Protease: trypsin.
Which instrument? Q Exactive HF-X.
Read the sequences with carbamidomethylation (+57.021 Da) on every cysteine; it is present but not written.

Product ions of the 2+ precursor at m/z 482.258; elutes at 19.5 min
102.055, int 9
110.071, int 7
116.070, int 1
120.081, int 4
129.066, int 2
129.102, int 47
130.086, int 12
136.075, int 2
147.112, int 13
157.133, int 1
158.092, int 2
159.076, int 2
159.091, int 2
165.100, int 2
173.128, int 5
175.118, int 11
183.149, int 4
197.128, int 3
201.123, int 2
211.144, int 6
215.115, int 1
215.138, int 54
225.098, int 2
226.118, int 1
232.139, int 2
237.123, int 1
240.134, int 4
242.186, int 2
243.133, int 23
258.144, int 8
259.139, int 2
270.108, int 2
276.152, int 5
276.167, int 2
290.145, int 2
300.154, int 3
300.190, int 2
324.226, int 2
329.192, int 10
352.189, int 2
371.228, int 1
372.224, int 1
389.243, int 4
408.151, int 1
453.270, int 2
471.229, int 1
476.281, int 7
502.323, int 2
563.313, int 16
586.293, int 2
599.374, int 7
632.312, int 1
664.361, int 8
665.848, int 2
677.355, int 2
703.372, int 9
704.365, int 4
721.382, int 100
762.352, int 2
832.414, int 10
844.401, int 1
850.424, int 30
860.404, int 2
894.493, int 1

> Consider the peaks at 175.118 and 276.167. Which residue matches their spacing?
The gap comes to 101.049. The residue that fits is threonine (T), residue mass 101.048.

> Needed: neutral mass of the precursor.
The neutral mass is 962.501 Da, from (m/z − 1.00728) × 2.

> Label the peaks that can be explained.
y1+ +R at 175.118 | y2+ +T at 276.167 | y4+ +SL at 476.281 | y5+ +S at 563.313 | y6+ +T at 664.361 | y7+ +G at 721.382 | y8+ +E at 850.424 | b2+ +LE at 243.133 | b3+ +G at 300.154 | y1-NH3+ at 158.092 | y2-NH3+ at 259.139 | y3-NH3+ at 372.224 | y7-H2O+ at 703.372 | y7-H2O++ at 352.189 | y8-H2O+ at 832.414 | a2+ at 215.138 | int. GT at 159.076 | int. SL-CO at 173.128 | int. SL at 201.123 | imm(E) at 102.055

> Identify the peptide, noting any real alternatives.
1. LEGTSSLTR - 99%

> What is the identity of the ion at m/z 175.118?
The annotation at m/z 175.118 is y1+, which stands for the last residue (R), charge 1+.

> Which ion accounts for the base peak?
m/z 721.382 is due to y7+, that is, the last 7 residues (GTSSLTR), charge 1+.

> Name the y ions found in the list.
y1, y2, y4, y5, y6, y7 and y8.

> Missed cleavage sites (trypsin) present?
Missed sites: 0.